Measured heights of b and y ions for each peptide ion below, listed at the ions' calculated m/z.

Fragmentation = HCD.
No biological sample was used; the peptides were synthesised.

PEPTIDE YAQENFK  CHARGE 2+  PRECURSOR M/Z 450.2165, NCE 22
147.113	4	y1
235.108	56	b2
294.181	3	y2
333.166	12	y5^2
363.166	7	b3
368.685	4	y6^2
408.224	5	y3
492.209	2	b4
537.267	22	y4
606.252	1	b5
665.325	100	y5
736.362	54	y6
753.320	1	b6

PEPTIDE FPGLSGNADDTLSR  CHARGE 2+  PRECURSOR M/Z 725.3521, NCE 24
175.119	3	y1
245.128	9	b2
262.151	3	y2
302.150	12	b3
375.235	1	y3
415.234	17	b4
476.283	13	y4
502.266	7	b5
518.239	2	y10^2
559.287	2	b6
591.310	8	y5
603.291	4	y12^2
651.818	100	y13^2
673.330	2	b7
706.337	8	y6
744.367	2	b8
777.374	8	y7
859.394	3	b9
891.417	5	y8
948.438	22	y9
974.421	6	b10
1035.470	45	y10
1148.554	4	y11
1188.553	1	b12
1205.576	22	y12
1275.585	1	b13
1302.628	1	y13

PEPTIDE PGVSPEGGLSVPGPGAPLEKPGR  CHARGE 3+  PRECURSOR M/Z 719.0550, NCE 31
155.081	24	b2
175.119	10	y1
232.140	4	y2
254.150	11	b3
329.193	18	y3
341.182	17	b4
398.737	37	y7^2
434.256	6	y8^2
438.235	3	b5
457.288	11	y4
511.293	46	y10^2
539.804	12	y11^2
567.277	7	b6
586.331	13	y5
588.330	100	y12^2
637.864	4	y13^2
681.320	9	b8
699.415	4	y6
794.404	13	b9
796.468	78	y7
867.505	6	y8
881.436	17	b10
907.992	14	y19^2
924.526	8	y9
951.508	5	y20^2
962.512	26	b21^2
980.505	27	b11
1021.579	13	y10
1078.600	17	y11
1134.579	7	b13
1175.653	47	y12